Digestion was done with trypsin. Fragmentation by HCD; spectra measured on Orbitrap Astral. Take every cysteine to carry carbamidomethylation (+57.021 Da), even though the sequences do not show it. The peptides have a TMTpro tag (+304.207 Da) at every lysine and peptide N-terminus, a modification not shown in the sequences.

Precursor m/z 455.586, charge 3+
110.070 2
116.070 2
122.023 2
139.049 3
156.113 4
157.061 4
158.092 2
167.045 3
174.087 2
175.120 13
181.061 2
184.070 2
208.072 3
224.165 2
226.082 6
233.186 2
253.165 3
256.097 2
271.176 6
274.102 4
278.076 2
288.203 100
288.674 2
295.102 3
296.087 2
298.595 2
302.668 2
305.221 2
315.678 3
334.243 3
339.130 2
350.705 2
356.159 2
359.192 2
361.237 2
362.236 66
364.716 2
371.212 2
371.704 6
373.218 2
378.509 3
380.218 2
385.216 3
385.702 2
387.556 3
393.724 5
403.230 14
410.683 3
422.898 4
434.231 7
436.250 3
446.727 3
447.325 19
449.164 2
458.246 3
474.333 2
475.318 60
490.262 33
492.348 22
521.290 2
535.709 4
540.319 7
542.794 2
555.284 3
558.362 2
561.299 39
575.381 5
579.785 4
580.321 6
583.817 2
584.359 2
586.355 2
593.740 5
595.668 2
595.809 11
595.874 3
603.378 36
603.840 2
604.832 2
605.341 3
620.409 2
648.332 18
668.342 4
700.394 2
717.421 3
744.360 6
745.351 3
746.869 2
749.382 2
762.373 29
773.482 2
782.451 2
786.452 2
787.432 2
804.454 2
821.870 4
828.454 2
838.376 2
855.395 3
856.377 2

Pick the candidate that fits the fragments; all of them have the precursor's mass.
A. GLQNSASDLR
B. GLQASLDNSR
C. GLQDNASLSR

Option A. Matching the b and y ions to the spectrum gives 12 for A, 5 for B and 5 for C.

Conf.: secure, 99%
Peak assignments:
288.203 y2
362.236 b1
475.318 b2
561.299 y5
603.378 b3
490.262 y4
762.373 y7
447.325 a2
648.332 y6
403.230 y3
175.120 y1
271.176 y2-NH3
744.360 y7-H2O
575.381 a3
274.102 internal-ASD
385.216 y3-H2O
717.421 b4
334.243 a1
745.351 y7-NH3
700.394 b4-NH3
804.454 b5
787.432 b5-NH3
586.355 b3-NH3
158.092 y1-NH3